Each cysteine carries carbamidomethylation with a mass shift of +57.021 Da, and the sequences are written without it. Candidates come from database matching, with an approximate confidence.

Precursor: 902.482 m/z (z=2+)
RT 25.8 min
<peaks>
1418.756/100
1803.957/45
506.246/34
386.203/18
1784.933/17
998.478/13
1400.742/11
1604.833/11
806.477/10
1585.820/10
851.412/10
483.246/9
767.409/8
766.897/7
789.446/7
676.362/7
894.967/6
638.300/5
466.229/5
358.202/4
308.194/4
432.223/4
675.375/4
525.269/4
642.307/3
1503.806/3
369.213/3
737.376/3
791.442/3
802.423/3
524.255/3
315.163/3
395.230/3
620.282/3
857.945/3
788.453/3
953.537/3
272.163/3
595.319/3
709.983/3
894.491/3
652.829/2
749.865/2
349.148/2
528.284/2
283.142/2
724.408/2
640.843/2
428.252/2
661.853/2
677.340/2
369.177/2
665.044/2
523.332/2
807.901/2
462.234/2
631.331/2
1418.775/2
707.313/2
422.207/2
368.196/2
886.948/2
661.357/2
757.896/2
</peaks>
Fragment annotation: 272.163 (b(3)), 283.142 (internal ANP), 308.194 (internal PPL), 368.196 (b(4)-H2O), 369.177 (b(4)-NH3), 386.203 (b(4)), 466.229 (b(5)-NH3), 506.246 (y(3)-H2O), 524.255 (y(3)), 638.300 (y(4)), 661.357 (y(10)(2+)), 661.853 (y(10)(2+) M+1), 675.375 (b(7)-H2O), 676.362 (b(7)-NH3), 737.376 (y(5)), 766.897 (y(12)(2+)), 788.453 (b(8)-H2O), 789.446 (b(8)-NH3), 802.423 (y(13)(2+)), 806.477 (b(8)), 851.412 (y(6)), 953.537 (b(9)), 998.478 (y(7)), 1418.756 (y(11)), 1803.957 (precursor)
First choice: TVANPPLIFNVNW[Oxidation]FR
P(correct): 0.70
Alternative assignments: another sequence or form (0.30)

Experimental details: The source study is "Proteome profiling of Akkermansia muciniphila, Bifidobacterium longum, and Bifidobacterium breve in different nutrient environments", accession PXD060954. The sample comes from Akkermansia muciniphila ATCC BAA-835. Experimental condition: strain: ATCC BAA-835; treatment: monoculture; medium: BHI base medium; material: cell pellet; time: 24 h. The proteins underwent trypsin digestion. Which instrument? timsTOF Pro.